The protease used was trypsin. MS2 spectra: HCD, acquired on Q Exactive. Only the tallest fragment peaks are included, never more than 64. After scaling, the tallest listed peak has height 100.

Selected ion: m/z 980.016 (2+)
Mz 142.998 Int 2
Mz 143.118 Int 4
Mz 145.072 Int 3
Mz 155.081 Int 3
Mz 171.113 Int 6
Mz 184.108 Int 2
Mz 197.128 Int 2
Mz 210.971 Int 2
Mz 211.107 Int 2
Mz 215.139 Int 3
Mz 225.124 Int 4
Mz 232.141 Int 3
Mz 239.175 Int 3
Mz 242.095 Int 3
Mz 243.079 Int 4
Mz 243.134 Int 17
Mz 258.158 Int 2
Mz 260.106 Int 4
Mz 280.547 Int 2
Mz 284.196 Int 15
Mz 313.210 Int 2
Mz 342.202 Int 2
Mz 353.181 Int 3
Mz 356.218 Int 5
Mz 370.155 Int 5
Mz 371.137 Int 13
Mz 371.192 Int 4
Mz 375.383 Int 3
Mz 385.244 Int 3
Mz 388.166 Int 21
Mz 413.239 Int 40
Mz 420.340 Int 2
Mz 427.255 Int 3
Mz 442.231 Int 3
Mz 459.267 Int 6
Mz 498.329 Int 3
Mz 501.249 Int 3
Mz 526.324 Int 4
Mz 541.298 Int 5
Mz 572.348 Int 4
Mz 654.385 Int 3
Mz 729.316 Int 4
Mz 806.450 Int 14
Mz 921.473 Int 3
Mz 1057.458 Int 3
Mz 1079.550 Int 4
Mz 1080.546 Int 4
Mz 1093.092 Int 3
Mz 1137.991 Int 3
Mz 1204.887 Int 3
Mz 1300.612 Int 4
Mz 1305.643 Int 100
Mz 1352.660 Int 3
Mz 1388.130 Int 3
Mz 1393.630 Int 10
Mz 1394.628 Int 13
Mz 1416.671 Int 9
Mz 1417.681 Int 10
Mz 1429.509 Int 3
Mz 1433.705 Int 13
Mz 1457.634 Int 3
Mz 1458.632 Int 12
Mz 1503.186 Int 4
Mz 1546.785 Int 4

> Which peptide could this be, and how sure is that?
AVIELQPESADAYLNLGR, 99%

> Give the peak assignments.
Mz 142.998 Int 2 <none>
Mz 143.118 Int 4 <a2>
Mz 145.072 Int 3 <none>
Mz 155.081 Int 3 <none>
Mz 171.113 Int 6 <b2>
Mz 184.108 Int 2 <none>
Mz 197.128 Int 2 <none>
Mz 210.971 Int 2 <none>
Mz 211.107 Int 2 <none>
Mz 215.139 Int 3 <internal-IE-CO>
Mz 225.124 Int 4 <internal-IE-H2O>
Mz 232.141 Int 3 <y2>
Mz 239.175 Int 3 <none>
Mz 242.095 Int 3 <none>
Mz 243.079 Int 4 <none>
Mz 243.134 Int 17 <internal-IE>
Mz 258.158 Int 2 <none>
Mz 260.106 Int 4 <none>
Mz 280.547 Int 2 <none>
Mz 284.196 Int 15 <b3>
Mz 313.210 Int 2 <none>
Mz 342.202 Int 2 <internal-VIE>
Mz 353.181 Int 3 <internal-ELQ-H2O>
Mz 356.218 Int 5 <internal-IEL>
Mz 370.155 Int 5 <none>
Mz 371.137 Int 13 <none>
Mz 371.192 Int 4 <internal-ELQ>
Mz 375.383 Int 3 <none>
Mz 385.244 Int 3 <a4>
Mz 388.166 Int 21 <none>
Mz 413.239 Int 40 <b4>
Mz 420.340 Int 2 <none>
Mz 427.255 Int 3 <none>
Mz 442.231 Int 3 <none>
Mz 459.267 Int 6 <y4>
Mz 498.329 Int 3 <a5>
Mz 501.249 Int 3 <none>
Mz 526.324 Int 4 <b5>
Mz 541.298 Int 5 <none>
Mz 572.348 Int 4 <y5>
Mz 654.385 Int 3 <b6>
Mz 729.316 Int 4 <none>
Mz 806.450 Int 14 <y7>
Mz 921.473 Int 3 <y8>
Mz 1057.458 Int 3 <none>
Mz 1079.550 Int 4 <y10>
Mz 1080.546 Int 4 <y10+i>
Mz 1093.092 Int 3 <none>
Mz 1137.991 Int 3 <none>
Mz 1204.887 Int 3 <none>
Mz 1300.612 Int 4 <none>
Mz 1305.643 Int 100 <y12>
Mz 1352.660 Int 3 <none>
Mz 1388.130 Int 3 <none>
Mz 1393.630 Int 10 <none>
Mz 1394.628 Int 13 <none>
Mz 1416.671 Int 9 <y13-NH3>
Mz 1417.681 Int 10 <y13-NH3+i>
Mz 1429.509 Int 3 <none>
Mz 1433.705 Int 13 <y13>
Mz 1457.634 Int 3 <none>
Mz 1458.632 Int 12 <none>
Mz 1503.186 Int 4 <none>
Mz 1546.785 Int 4 <y14>

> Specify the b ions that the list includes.
b2, b3, b4, b5 and b6.

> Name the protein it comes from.
Uncharacterized protein (THSYN_22205, A0A2K8UCR9), residues 633 to 650.